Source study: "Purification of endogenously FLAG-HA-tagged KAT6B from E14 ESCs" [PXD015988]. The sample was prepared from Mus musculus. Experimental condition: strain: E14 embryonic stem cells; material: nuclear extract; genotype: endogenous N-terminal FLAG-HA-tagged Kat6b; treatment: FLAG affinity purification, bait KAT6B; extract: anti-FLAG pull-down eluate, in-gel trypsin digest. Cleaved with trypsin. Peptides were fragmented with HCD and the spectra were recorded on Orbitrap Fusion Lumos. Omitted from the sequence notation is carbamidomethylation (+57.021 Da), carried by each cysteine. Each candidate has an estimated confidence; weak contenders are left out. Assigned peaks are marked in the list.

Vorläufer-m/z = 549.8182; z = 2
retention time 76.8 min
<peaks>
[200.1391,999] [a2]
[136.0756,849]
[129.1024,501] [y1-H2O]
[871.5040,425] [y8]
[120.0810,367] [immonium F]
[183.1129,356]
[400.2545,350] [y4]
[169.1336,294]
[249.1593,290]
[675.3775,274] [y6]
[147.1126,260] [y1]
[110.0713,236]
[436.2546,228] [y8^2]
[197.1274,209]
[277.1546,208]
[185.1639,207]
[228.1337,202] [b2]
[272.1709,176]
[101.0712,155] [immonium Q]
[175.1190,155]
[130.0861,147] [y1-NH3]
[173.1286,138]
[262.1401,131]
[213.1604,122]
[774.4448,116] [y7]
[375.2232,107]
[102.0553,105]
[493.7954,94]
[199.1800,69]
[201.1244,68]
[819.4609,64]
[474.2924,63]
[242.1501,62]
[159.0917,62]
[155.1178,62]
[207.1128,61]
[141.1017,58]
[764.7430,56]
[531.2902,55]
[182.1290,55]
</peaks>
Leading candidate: NLPVFQPGVK
P(correct): 99%
Also possible: none
Modifications: none
Formula: C52H83N13O13
Monoisotopic mass: 1097.6233 Da
Precursor mass error: -1.3 ppm
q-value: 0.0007
Residues whose order the peaks leave open: N1-L2, F5-Q6, P7-V9